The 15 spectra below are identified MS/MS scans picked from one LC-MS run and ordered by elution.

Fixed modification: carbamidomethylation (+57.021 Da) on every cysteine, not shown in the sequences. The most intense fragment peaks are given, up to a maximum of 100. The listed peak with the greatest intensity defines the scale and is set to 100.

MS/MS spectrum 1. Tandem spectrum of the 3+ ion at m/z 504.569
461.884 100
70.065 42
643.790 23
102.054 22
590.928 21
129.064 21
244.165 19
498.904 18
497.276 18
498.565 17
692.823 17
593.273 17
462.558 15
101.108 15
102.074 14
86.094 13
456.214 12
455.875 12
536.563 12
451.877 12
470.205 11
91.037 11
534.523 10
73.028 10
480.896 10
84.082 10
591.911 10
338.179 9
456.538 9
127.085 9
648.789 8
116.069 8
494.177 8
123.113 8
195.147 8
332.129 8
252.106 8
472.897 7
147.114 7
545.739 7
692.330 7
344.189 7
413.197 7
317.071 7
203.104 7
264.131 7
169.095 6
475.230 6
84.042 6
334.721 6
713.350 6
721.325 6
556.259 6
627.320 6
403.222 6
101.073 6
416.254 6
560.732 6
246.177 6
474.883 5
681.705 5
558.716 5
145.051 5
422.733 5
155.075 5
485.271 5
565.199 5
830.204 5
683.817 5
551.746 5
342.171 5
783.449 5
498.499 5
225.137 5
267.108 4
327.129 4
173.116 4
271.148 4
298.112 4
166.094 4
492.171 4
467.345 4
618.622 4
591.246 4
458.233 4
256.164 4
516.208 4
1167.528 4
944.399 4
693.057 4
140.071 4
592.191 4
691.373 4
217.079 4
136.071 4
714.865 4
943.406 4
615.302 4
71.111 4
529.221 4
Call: AGPTELDDSEHNVK 99%
Interpreted peaks:
* 147.114 = y1
* 246.177 = y2
* 497.276 = y4
* 713.350 = y6
* 943.406 = y8
* 593.273 = y10 2+
* 643.790 = y11 2+
* 692.330 = y12 2+
* 461.884 = y12 3+
* 129.064 = b2
* 456.214 = b5
* 1167.528 = y10-H2O
* 683.817 = y12-NH3 2+
* 101.073 = a2
* 498.565 = precursor-H2O 3+
* 498.904 = precursor-NH3 3+
* 556.259 = internal PTELD
* 70.065 = imm P
* 84.082 = imm K-NH3
* 86.094 = imm L/I
* 101.108 = imm K
* 102.054 = imm E

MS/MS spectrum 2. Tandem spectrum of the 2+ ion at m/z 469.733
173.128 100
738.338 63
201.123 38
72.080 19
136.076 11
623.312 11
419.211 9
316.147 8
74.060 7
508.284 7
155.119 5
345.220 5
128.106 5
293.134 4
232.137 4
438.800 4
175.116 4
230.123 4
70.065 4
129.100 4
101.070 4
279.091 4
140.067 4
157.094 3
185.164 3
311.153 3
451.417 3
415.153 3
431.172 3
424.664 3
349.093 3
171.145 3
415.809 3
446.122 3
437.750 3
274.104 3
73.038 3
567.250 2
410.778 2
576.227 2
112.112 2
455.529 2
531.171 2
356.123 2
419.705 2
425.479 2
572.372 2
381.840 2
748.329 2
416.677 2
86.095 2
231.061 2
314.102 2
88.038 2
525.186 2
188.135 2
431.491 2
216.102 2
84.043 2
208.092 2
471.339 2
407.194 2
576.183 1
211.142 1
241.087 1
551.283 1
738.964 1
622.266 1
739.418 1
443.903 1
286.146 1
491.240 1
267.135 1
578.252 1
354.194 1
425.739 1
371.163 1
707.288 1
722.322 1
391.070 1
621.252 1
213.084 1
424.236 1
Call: TVDDYIGR 99%
Interpreted peaks:
* 175.116 = y1
* 232.137 = y2
* 345.220 = y3
* 508.284 = y4
* 623.312 = y5
* 738.338 = y6
* 419.211 = y7 2+
* 201.123 = b2
* 316.147 = b3
* 431.172 = b4
* 576.227 = b5-H2O
* 74.060 = a1
* 173.128 = a2
* 231.061 = internal DD
* 72.080 = imm V
* 86.095 = imm L/I
* 88.038 = imm D
* 136.076 = imm Y

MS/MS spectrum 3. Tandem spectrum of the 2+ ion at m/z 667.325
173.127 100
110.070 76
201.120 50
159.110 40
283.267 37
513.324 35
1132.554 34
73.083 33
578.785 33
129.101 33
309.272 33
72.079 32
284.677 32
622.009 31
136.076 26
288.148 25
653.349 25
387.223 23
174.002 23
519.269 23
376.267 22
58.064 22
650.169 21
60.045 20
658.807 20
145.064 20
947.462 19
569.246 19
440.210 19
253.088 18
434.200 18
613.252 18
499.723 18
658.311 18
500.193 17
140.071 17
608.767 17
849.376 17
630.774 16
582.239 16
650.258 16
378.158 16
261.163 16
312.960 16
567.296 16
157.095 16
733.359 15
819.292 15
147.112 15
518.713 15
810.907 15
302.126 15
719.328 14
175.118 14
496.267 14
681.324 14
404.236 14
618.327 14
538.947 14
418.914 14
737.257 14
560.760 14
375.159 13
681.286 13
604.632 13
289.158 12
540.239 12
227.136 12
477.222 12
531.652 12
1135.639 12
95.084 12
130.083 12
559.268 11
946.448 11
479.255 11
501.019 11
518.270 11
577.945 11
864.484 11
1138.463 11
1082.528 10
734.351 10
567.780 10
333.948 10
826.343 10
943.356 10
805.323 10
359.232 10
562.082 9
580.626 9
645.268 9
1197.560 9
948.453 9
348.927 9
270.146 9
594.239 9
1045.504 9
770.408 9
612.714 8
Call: HDDVVDYETLK 90%
Interpreted peaks:
* 147.112 = y1
* 653.349 = y5
* 253.088 = b2
* 681.286 = b6
* 129.101 = y1-H2O
* 826.343 = b7-H2O
* 658.311 = precursor-H2O 2+
* 658.807 = precursor-NH3 2+
* 72.079 = imm V
* 110.070 = imm H
* 136.076 = imm Y

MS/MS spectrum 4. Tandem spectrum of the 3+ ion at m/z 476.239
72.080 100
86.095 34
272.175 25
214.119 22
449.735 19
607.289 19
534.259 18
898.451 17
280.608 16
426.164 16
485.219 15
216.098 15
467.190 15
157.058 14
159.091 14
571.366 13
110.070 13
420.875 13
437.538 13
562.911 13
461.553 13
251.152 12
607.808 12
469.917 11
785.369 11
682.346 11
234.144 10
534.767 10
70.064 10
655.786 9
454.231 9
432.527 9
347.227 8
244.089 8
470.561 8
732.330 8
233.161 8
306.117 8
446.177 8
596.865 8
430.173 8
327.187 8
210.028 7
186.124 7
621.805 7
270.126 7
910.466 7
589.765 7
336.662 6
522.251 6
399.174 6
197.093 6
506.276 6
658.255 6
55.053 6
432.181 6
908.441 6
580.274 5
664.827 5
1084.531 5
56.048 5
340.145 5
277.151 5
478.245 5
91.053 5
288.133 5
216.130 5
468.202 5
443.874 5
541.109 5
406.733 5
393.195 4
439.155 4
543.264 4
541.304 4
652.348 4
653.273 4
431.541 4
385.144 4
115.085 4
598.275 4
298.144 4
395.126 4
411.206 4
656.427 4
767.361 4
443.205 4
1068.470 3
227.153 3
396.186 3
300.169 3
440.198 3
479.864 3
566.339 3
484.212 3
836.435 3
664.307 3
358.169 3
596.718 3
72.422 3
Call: VNEWIDEGHLSK 99%
Interpreted peaks:
* 234.144 = y2
* 347.227 = y3
* 541.304 = y5
* 785.369 = y7
* 393.195 = y7 2+
* 898.451 = y8
* 449.735 = y8 2+
* 1084.531 = y9
* 607.289 = y10 2+
* 664.307 = y11 2+
* 214.119 = b2
* 216.130 = y2-H2O
* 652.348 = y6-H2O
* 767.361 = y7-H2O
* 534.259 = y9-NH3 2+
* 598.275 = y10-H2O 2+
* 655.786 = y11-NH3 2+
* 197.093 = b2-NH3
* 186.124 = a2
* 470.561 = precursor-NH3 3+
* 439.155 = internal DEGH
* 72.080 = imm V
* 86.095 = imm L/I
* 110.070 = imm H
* 159.091 = imm W

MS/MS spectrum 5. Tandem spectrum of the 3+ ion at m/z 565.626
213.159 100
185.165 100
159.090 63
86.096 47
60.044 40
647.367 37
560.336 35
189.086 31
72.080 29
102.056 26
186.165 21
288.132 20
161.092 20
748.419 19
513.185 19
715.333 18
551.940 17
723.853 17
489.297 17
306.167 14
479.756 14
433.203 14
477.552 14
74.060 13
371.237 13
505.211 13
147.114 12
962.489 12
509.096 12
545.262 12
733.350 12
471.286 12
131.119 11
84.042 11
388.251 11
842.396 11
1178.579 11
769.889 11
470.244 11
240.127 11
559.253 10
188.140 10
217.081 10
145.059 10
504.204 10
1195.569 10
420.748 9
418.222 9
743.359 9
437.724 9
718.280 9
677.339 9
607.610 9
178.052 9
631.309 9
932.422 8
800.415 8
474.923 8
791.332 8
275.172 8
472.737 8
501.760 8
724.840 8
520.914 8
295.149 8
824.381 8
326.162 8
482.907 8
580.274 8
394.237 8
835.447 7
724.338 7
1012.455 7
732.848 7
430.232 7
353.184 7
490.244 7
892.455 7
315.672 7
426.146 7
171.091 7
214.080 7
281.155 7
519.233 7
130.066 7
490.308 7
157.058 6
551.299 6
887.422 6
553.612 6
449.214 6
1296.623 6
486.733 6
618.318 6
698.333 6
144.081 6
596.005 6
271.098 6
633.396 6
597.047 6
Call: VIWTSESGSTSATLQK 99%
Interpreted peaks:
* 147.114 = y1
* 74.060 = y1 2+
* 275.172 = y2
* 388.251 = y3
* 489.297 = y4
* 560.336 = y5
* 647.367 = y6
* 748.419 = y7
* 835.447 = y8
* 418.222 = y8 2+
* 892.455 = y9
* 490.244 = y10 2+
* 1195.569 = y12
* 1296.623 = y13
* 213.159 = b2
* 471.286 = y4-H2O
* 315.672 = y6-NH3 2+
* 437.724 = y9-H2O 2+
* 962.489 = y10-NH3
* 732.848 = y14-H2O 2+
* 733.350 = y14-NH3 2+
* 698.333 = b6-H2O
* 842.396 = b8-H2O
* 185.165 = a2
* 371.237 = a3
* 145.059 = internal SG
* 161.092 = internal TS-CO
* 189.086 = internal TS
* 217.081 = internal SE
* 288.132 = internal WT
* 504.204 = internal WTSE
* 60.044 = imm S
* 72.080 = imm V
* 86.096 = imm L/I
* 102.056 = imm E
* 159.090 = imm W

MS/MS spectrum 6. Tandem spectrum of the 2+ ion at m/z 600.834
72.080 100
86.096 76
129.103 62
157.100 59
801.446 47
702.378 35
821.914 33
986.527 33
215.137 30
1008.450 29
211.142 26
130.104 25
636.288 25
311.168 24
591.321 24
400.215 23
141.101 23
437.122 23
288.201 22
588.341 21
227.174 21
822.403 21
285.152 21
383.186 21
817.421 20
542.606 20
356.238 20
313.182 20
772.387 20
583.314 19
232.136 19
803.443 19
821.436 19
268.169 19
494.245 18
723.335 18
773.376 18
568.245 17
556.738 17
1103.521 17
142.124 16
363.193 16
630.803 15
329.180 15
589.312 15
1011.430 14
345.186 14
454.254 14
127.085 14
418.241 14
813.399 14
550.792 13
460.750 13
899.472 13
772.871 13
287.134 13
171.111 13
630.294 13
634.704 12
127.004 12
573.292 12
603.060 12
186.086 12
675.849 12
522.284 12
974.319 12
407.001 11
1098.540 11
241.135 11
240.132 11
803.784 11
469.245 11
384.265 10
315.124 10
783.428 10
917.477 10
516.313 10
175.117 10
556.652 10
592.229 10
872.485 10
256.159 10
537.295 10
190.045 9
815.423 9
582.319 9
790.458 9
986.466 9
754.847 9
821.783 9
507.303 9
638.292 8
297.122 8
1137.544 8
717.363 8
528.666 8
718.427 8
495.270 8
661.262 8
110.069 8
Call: ITNAVDAVIER 99%
Interpreted peaks:
* 175.117 = y1
* 516.313 = y4
* 702.378 = y6
* 801.446 = y7
* 872.485 = y8
* 986.527 = y9
* 215.137 = b2
* 329.180 = b3
* 400.215 = b4
* 287.134 = y2-NH3
* 783.428 = y7-H2O
* 311.168 = b3-H2O
* 383.186 = b4-NH3
* 72.080 = imm V
* 86.096 = imm L/I

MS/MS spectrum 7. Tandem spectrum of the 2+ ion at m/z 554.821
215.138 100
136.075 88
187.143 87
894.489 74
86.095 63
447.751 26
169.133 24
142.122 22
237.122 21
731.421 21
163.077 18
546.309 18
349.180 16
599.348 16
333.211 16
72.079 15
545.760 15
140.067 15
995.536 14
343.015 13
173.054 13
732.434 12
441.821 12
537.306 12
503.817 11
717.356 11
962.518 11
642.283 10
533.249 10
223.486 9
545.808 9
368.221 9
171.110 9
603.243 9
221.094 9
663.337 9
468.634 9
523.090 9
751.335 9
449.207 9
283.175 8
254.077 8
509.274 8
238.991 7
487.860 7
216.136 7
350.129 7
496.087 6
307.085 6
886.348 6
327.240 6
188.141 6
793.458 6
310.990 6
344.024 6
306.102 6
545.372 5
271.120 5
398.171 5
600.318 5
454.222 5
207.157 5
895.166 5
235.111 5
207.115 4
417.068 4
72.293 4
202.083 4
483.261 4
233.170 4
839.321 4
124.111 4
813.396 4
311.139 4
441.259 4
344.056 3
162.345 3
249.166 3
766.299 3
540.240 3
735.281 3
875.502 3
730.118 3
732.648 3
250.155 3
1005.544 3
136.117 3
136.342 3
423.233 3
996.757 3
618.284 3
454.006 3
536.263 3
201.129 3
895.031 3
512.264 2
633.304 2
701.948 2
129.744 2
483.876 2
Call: LTYGEVLSVK 90%
Interpreted peaks:
* 333.211 = y3
* 545.372 = y5
* 731.421 = y7
* 894.489 = y8
* 447.751 = y8 2+
* 995.536 = y9
* 215.138 = b2
* 663.337 = b6
* 962.518 = b9
* 187.143 = a2
* 545.808 = precursor-H2O 2+
* 546.309 = precursor-NH3 2+
* 72.079 = imm V
* 86.095 = imm L/I
* 136.075 = imm Y

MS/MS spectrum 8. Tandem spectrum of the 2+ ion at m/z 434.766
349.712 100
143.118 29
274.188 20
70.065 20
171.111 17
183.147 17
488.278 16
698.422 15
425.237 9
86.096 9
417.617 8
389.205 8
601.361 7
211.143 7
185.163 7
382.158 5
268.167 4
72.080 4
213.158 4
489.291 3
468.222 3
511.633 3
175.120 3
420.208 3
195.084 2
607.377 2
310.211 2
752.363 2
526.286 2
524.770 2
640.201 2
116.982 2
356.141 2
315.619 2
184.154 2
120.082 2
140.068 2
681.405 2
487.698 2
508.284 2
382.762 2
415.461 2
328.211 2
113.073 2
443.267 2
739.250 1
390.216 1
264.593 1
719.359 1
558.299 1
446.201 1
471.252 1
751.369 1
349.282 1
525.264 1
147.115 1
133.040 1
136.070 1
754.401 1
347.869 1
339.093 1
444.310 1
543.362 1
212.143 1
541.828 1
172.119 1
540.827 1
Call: GLPLVDVR 99%
Interpreted peaks:
* 175.120 = y1
* 274.188 = y2
* 488.278 = y4
* 601.361 = y5
* 698.422 = y6
* 349.712 = y6 2+
* 171.111 = b2
* 268.167 = b3
* 471.252 = y4-NH3
* 681.405 = y6-NH3
* 143.118 = a2
* 185.163 = internal LV-CO
* 211.143 = internal LP
* 213.158 = internal LV
* 310.211 = internal PLV
* 425.237 = internal PLVD
* 70.065 = imm P
* 72.080 = imm V
* 86.096 = imm L/I

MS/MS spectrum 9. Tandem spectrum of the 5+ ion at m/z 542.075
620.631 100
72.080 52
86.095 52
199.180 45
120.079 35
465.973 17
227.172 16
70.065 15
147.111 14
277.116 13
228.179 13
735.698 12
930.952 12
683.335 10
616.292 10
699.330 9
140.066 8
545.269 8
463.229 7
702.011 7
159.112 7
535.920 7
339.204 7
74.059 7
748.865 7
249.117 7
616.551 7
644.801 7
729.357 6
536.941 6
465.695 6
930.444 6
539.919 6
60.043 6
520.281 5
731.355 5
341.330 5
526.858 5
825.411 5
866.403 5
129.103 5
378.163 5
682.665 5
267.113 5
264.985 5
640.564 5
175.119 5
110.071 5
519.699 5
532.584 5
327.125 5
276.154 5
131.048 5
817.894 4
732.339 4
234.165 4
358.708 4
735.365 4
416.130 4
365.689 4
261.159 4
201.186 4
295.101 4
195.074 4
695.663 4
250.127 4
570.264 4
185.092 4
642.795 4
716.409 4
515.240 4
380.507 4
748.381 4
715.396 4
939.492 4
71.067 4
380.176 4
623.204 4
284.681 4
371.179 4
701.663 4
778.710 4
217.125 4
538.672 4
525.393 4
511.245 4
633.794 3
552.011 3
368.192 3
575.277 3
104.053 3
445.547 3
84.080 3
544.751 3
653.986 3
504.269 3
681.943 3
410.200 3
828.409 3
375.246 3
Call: LLFETGSVPEHVIEQHREEAEEK 99%
Interpreted peaks:
* 147.111 = y1
* 74.059 = y1 2+
* 276.154 = y2
* 642.795 = y10 2+
* 699.330 = y11 2+
* 748.865 = y12 2+
* 545.269 = y13 3+
* 930.444 = y15 2+
* 620.631 = y15 3+
* 682.665 = y17 3+
* 701.663 = y18 3+
* 735.365 = y19 3+
* 227.172 = b2
* 748.381 = b7
* 633.794 = y10-H2O 2+
* 199.180 = a2
* 538.672 = precursor-NH3 5+
* 261.159 = internal LF
* 277.116 = internal FE
* 378.163 = internal FET
* 463.229 = internal VPEH
* 60.043 = imm S
* 70.065 = imm P
* 72.080 = imm V
* 84.080 = imm K-NH3
* 86.095 = imm L/I
* 110.071 = imm H
* 120.079 = imm F
* 930.952 = y15 2+ iso1

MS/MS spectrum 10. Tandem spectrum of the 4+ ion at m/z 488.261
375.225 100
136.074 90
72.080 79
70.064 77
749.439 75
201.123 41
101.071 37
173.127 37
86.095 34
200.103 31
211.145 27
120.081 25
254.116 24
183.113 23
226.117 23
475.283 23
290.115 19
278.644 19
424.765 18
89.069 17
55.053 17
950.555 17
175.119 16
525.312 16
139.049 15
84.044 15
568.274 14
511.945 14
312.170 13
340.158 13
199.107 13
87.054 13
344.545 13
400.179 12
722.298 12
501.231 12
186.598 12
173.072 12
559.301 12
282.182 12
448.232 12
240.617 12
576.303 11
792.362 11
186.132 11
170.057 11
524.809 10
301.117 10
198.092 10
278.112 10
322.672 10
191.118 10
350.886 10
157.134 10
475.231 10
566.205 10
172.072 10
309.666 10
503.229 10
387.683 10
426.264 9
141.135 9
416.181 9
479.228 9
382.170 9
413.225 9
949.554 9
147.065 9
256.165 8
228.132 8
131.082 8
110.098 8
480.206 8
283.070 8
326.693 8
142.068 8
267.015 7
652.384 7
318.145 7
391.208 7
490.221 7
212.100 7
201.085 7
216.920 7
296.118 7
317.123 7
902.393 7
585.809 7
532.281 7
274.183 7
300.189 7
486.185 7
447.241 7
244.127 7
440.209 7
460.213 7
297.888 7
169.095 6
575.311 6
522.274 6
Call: EAAQPAGNYVTVPLNIHR 99%
Interpreted peaks:
* 175.119 = y1
* 652.384 = y5
* 326.693 = y5 2+
* 749.439 = y6
* 375.225 = y6 2+
* 424.765 = y7 2+
* 949.554 = y8
* 475.283 = y8 2+
* 524.809 = y9 2+
* 201.085 = b2
* 400.179 = b4
* 568.274 = b6
* 902.393 = b9
* 522.274 = y4-NH3
* 254.116 = b3-H2O
* 382.170 = b4-H2O
* 479.228 = b5-H2O
* 480.206 = b5-NH3
* 722.298 = b8-NH3
* 244.127 = a3
* 169.095 = internal PA
* 172.072 = internal GN
* 173.127 = internal VT-CO
* 183.113 = internal VT-H2O
* 200.103 = internal AQ
* 201.123 = internal VT
* 211.145 = internal PL
* 226.117 = internal QP
* 228.132 = internal LN
* 278.112 = internal NY
* 282.182 = internal VTV-H2O
* 300.189 = internal VTV
* 340.158 = internal PAGN
* 70.064 = imm P
* 72.080 = imm V
* 84.044 = imm E-H2O
* 86.095 = imm L/I
* 87.054 = imm N
* 101.071 = imm Q
* 136.074 = imm Y

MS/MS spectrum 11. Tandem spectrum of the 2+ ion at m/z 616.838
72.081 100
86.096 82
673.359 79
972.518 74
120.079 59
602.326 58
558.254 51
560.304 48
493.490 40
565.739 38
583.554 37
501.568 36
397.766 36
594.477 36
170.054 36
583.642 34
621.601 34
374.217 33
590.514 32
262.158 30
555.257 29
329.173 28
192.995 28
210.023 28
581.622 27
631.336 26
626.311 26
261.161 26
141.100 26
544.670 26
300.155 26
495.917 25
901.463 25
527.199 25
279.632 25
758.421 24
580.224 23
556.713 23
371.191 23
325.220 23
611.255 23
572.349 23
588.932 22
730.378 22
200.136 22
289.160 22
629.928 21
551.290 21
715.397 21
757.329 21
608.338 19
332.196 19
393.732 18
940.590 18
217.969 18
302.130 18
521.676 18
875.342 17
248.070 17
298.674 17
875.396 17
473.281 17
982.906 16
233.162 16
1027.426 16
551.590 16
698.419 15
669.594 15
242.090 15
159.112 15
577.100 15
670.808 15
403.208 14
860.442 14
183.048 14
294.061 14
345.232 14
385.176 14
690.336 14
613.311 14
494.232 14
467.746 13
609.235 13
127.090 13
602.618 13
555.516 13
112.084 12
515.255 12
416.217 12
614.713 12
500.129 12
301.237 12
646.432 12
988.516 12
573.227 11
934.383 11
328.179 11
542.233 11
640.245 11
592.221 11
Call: LFADLAEVAGAR 99%
Interpreted peaks:
* 374.217 = y4
* 473.281 = y5
* 602.326 = y6
* 673.359 = y7
* 393.732 = y8 2+
* 901.463 = y9
* 972.518 = y10
* 261.161 = b2
* 332.196 = b3
* 560.304 = b5
* 631.336 = b6
* 328.179 = y7-H2O 2+
* 551.290 = y11-H2O 2+
* 233.162 = a2
* 300.155 = internal ADL
* 371.191 = internal ADLA
* 72.081 = imm V
* 86.096 = imm L/I
* 120.079 = imm F

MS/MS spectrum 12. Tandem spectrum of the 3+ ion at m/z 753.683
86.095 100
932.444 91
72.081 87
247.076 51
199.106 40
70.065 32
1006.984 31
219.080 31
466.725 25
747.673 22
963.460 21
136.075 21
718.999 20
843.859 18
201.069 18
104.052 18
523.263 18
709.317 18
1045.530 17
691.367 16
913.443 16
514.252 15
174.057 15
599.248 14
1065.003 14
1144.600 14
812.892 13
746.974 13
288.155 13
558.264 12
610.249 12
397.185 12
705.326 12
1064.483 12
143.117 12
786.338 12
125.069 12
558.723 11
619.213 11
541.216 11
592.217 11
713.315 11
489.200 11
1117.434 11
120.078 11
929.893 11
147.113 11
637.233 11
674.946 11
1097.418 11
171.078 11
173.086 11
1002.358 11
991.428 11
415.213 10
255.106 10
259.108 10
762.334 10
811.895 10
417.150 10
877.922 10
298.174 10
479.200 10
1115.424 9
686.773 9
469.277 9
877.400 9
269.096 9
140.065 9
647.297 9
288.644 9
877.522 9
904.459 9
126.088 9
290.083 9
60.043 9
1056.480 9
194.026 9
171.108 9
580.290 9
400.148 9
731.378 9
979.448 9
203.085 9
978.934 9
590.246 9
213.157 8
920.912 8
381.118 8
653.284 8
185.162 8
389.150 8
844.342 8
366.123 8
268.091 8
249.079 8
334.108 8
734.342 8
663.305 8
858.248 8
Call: MDSTAMYSDIVLPTASHYEK 99%
Interpreted peaks:
* 147.113 = y1
* 288.644 = y4 2+
* 663.305 = y5
* 734.342 = y6
* 932.444 = y8
* 466.725 = y8 2+
* 1045.530 = y9
* 523.263 = y9 2+
* 1144.600 = y10
* 811.895 = y14 2+
* 963.460 = y17 2+
* 1006.984 = y18 2+
* 1064.483 = y19 2+
* 247.076 = b2
* 334.108 = b3
* 637.233 = b6
* 1002.358 = b9
* 1115.424 = b10
* 558.264 = y4-H2O
* 417.150 = b4-H2O
* 619.213 = b6-H2O
* 1097.418 = b10-H2O
* 219.080 = a2
* 747.673 = precursor-H2O 3+
* 199.106 = internal PT
* 203.085 = internal AM
* 397.185 = internal TASH
* 70.065 = imm P
* 72.081 = imm V
* 86.095 = imm L/I
* 104.052 = imm M
* 136.075 = imm Y

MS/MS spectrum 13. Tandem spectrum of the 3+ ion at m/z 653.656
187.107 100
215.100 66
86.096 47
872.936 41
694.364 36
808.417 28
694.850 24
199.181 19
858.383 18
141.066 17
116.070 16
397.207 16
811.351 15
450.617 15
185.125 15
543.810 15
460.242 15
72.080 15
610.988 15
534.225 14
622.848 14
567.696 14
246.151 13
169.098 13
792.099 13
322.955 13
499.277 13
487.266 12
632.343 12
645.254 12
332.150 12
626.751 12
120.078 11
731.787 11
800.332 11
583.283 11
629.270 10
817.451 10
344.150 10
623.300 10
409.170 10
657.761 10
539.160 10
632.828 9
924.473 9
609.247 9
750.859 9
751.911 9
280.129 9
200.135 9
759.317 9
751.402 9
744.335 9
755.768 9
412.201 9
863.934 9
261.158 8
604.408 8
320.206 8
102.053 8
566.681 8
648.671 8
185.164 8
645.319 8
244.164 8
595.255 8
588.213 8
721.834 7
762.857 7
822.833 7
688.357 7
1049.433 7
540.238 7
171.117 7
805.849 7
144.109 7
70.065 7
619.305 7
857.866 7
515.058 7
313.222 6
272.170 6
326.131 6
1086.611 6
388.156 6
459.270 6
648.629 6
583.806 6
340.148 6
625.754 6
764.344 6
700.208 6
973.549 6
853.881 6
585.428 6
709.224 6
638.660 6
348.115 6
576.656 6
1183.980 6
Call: DVEDIDDAIGVAVSEAGKR 90%
Interpreted peaks:
* 817.451 = y8
* 973.549 = y10
* 487.266 = y10 2+
* 1086.611 = y11
* 543.810 = y11 2+
* 694.364 = y14 2+
* 808.417 = y16 2+
* 872.936 = y17 2+
* 215.100 = b2
* 344.150 = b3
* 863.934 = y17-H2O 2+
* 326.131 = b3-H2O
* 187.107 = a2
* 72.080 = imm V
* 86.096 = imm L/I
* 102.053 = imm E

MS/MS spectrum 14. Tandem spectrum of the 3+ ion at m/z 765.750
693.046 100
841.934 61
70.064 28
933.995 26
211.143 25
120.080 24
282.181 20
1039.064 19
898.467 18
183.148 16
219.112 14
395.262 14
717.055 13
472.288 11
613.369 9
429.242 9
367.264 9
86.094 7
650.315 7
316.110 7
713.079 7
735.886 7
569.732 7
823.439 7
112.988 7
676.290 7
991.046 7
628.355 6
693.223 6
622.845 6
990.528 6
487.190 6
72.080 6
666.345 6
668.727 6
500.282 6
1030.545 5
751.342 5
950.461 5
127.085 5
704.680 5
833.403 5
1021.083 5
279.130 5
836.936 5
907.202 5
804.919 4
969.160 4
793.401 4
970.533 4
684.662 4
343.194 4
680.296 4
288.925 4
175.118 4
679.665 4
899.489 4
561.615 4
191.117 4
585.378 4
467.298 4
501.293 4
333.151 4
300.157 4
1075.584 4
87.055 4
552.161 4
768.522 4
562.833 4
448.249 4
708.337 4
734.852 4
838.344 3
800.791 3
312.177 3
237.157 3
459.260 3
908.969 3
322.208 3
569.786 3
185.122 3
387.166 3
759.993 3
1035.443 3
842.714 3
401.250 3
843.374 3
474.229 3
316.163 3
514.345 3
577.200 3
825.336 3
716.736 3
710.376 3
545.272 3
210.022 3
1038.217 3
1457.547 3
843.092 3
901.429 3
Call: FAPLALPDSMQRPIAQAIAER 99%
Interpreted peaks:
* 175.118 = y1
* 562.833 = y10 2+
* 735.886 = y13 2+
* 793.401 = y14 2+
* 841.934 = y15 2+
* 898.467 = y16 2+
* 933.995 = y17 2+
* 990.528 = y18 2+
* 1039.064 = y19 2+
* 219.112 = b2
* 316.163 = b3
* 429.242 = b4
* 500.282 = b5
* 613.369 = b6
* 804.919 = b15 2+
* 833.403 = y15-NH3 2+
* 1030.545 = y19-NH3 2+
* 191.117 = a2
* 401.250 = a4
* 472.288 = a5
* 282.181 = internal APL
* 395.262 = internal PLAL
* 70.064 = imm P
* 86.094 = imm L/I
* 120.080 = imm F

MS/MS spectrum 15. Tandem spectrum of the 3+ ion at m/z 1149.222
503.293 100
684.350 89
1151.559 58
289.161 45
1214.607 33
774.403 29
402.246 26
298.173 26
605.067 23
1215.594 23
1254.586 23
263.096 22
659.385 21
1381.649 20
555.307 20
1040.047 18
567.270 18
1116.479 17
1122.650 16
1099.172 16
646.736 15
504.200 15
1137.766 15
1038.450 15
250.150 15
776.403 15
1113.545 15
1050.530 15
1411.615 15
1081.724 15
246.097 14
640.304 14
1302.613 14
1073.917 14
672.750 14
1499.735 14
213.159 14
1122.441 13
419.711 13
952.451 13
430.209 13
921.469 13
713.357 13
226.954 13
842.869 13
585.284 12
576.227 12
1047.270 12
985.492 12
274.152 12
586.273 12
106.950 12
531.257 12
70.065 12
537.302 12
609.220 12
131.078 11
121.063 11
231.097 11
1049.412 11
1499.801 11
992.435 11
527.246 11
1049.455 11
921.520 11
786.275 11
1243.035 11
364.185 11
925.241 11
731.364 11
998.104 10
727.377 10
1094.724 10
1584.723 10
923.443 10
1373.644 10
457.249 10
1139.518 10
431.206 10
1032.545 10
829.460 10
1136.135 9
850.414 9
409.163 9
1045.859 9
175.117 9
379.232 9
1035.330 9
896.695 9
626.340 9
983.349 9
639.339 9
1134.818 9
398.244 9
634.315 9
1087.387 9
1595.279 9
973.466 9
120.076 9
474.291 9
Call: VLAGDVEPGFQTPVSAFDSDYVTEFDGVTLNR 90%
Interpreted peaks:
* 175.117 = y1
* 289.161 = y2
* 402.246 = y3
* 503.293 = y4
* 659.385 = y6
* 774.403 = y7
* 921.469 = y8
* 1050.530 = y9
* 1151.559 = y10
* 1381.649 = y25 2+
* 213.159 = b2
* 555.307 = b6
* 684.350 = b7
* 985.492 = b10
* 1113.545 = b11
* 1214.607 = b12
* 567.270 = y10-H2O 2+
* 537.302 = b6-H2O
* 298.173 = internal TPV
* 364.185 = internal YVT
* 430.209 = internal PGFQ
* 531.257 = internal PGFQT
* 70.065 = imm P

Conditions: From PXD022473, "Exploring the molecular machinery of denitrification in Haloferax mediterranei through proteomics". The sample was prepared from Haloferax mediterranei ATCC 33500. Sample details: strain: R-4 (ATCC 33500); material: membrane fraction (detergent micelles); genotype: wild type; treatment: anaerobic with 50 mM nitrate (denitrifying); time: 6 days anaerobic incubation; medium: 20% salt water with 0.5% yeast extract; extract: Triton X-100 solubilised membrane proteins; method: reversed-phase peptide LC, positive ESI QTOF, Auto MS/MS. Proteolysis was carried out with trypsin. Fragmentation was carried out by CID.